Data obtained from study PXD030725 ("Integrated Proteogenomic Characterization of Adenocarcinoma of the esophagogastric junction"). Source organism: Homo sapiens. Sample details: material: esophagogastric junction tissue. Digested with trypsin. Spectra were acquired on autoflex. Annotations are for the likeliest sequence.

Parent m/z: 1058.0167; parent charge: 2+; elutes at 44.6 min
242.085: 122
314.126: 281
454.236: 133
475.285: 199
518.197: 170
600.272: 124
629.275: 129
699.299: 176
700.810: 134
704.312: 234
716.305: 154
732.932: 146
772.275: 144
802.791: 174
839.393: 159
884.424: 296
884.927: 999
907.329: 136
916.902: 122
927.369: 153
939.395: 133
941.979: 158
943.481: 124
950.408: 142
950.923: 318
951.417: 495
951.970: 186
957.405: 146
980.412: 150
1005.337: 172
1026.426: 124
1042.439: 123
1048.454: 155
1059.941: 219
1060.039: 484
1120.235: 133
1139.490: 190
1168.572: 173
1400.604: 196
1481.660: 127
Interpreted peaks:
y17^2: 884.42
y4: 475.29
y11: 1168.57
Likeliest peptide: FSLPGATC[+57.0215]LQGEGQGHLSQK - low, 60%; alternatively something unlisted - low, 40%